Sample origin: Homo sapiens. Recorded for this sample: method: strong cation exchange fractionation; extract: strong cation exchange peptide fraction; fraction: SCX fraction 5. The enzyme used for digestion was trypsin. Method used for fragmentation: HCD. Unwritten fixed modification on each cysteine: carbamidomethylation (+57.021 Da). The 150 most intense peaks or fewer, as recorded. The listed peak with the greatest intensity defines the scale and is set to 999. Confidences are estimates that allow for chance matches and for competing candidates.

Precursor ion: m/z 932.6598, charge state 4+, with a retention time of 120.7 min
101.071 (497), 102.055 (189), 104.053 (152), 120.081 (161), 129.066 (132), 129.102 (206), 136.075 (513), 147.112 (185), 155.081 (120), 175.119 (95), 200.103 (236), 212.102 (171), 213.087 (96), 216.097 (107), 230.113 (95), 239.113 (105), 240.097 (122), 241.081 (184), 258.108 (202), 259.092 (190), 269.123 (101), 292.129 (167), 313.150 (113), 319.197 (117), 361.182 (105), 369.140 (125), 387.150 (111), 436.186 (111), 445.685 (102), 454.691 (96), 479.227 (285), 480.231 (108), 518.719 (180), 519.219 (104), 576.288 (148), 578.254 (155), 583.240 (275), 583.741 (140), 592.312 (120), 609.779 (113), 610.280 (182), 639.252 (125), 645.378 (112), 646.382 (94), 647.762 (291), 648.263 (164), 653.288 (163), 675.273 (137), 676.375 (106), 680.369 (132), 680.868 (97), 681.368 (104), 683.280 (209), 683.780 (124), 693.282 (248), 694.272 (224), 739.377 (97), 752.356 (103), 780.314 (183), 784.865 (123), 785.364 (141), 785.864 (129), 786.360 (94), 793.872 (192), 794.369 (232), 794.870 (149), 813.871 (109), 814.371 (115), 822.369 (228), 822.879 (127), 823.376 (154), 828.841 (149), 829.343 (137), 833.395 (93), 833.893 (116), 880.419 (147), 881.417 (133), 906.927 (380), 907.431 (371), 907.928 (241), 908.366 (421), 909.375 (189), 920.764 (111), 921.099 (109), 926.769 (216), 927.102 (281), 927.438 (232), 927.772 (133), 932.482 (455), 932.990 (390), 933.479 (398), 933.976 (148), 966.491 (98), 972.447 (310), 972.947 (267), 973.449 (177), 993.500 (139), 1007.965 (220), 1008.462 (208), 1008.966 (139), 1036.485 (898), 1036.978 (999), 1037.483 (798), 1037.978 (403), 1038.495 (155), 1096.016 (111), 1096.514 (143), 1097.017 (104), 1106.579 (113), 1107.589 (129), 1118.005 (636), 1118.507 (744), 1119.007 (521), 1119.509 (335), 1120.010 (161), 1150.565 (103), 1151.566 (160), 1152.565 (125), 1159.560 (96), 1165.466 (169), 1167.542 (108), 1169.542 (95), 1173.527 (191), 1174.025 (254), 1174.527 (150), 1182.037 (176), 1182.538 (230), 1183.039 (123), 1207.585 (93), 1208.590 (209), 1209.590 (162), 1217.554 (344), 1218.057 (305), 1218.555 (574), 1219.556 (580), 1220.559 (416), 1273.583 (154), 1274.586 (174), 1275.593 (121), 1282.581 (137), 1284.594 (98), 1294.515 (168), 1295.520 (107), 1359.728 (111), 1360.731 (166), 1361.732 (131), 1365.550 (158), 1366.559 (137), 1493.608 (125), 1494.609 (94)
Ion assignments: 147.112 = y1; 436.186 = y3; 694.272 = y5; 822.369 = y6; 1167.542 = y9; 833.395 = y13 2+; 906.927 = y14 2+; 972.447 = y15 2+; 1007.965 = y16 2+; 1118.005 = y18 2+; 1182.037 = y19 2+; 1217.554 = y20 2+; 578.254 = b4; 693.282 = b5; 780.314 = b6; 908.366 = b7; 454.691 = b7 2+; 518.719 = b8 2+; 1165.466 = b9; 583.240 = b9 2+; 1294.515 = b10; 647.762 = b10 2+; 1365.550 = b11; 683.280 = b11 2+; 1493.608 = b12; 828.841 = b13 2+; 129.102 = y1-H2O; 1173.527 = y19-NH3 2+; 269.123 = b2-NH3; 675.273 = b5-H2O; 445.685 = b7-H2O 2+; 639.252 = b10-NH3 2+; 102.055 = a1; 129.066 = GA internal; 200.103 = AQ internal; 216.097 = SQ internal; 230.113 = QE-CO internal; 240.097 = QE-H2O internal; 241.081 = EE-H2O internal; 258.108 = QE internal; 259.092 = EE internal; 292.129 = QY internal; 369.140 = QEE-H2O internal; 387.150 = QEE internal; 101.071 = Q immonium; 104.053 = M immonium; 120.081 = F immonium; 136.075 = Y immonium; 519.219 = b8 2+ 13C; 583.741 = b9 2+ 13C; 648.263 = b10 2+ 13C; 683.780 = b11 2+ 13C; 823.376 = y6 13C; 829.343 = b13 2+ 13C; 833.893 = y13 2+ 13C; 907.431 = y14 2+ 13C; 907.928 = y14 2+ 13C2; 909.375 = b7 13C; 972.947 = y15 2+ 13C; 973.449 = y15 2+ 13C2; 1008.462 = y16 2+ 13C; 1008.966 = y16 2+ 13C2; 1118.507 = y18 2+ 13C; 1119.007 = y18 2+ 13C2; 1119.509 = y18 2+ 13C3; 1174.025 = y19-NH3 2+ 13C; 1174.527 = y19-NH3 2+ 13C2; 1182.538 = y19 2+ 13C; 1183.039 = y19 2+ 13C2; 1218.057 = y20 2+ 13C; 1218.555 = y20 2+ 13C2; 1295.520 = b10 13C; 1366.559 = b11 13C; 1494.609 = b12 13C
Matches: {"ERYEDSQQEEAQYGAMFQEQLMTLKEECEK": "firm, 99%"}
Modified residues: only the fixed ones
Theoretical neutral mass: 3726.6124 Da
Error: -0.6 ppm
Share of listed intensity explained: 53%
Backbone bonds with an ion: 19 of 29
From protein: Nuclear mitotic apparatus protein 1 (NUMA1, Q14980)
Species: Homo sapiens
Precursor neutral mass: 3726.610 Da
Residues whose order the peaks leave open: E1-E4, Q18-L21, M22-L24, C28-E29